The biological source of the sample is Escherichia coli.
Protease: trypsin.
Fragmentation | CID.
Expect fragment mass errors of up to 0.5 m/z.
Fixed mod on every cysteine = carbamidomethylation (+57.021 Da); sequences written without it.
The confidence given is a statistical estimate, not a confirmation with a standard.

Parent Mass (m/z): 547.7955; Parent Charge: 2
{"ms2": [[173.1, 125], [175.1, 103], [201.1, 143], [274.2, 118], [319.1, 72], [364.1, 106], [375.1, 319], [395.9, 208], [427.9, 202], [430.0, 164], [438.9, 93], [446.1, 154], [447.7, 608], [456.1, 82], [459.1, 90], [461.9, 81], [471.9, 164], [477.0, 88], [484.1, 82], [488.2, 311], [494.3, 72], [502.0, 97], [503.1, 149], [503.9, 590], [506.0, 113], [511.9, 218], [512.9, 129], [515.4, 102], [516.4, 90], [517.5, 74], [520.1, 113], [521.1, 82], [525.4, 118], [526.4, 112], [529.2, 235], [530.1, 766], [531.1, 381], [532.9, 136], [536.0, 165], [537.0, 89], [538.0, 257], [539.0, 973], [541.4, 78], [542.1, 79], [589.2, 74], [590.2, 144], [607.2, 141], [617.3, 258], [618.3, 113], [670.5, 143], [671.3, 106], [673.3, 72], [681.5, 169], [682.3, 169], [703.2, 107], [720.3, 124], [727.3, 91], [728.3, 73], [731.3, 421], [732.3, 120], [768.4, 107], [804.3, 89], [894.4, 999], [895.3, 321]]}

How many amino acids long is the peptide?
The peptide has 9 residues.

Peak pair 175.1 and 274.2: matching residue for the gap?
Taking the difference yields 99.1, in agreement with valine (V), residue mass 99.1.

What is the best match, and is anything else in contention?
SLYNELTVR 0.99

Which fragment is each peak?
y1 = 175.1, y2 = 274.2, y3 = 375.1, y4 = 488.2, y5 = 617.3, y6 = 731.3, y7 = 894.4, y7++ = 447.7, b2 = 201.1, b3 = 364.1, b5 = 607.2, b6 = 720.3, b5-H2O = 589.2, b7-NH3 = 804.3, a2 = 173.1, precursor-H2O++ = 539.0, y5 isotope = 618.3, y6 isotope = 732.3, y7 isotope = 895.3

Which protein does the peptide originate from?
Ribosome-associated ATPase (rbbA, P37624), residues 359 to 367.

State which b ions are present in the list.
b2, b3, b5 and b6.

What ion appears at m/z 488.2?
The signal at m/z 488.2 corresponds to y4, namely the last 4 residues (LTVR), charge 1+.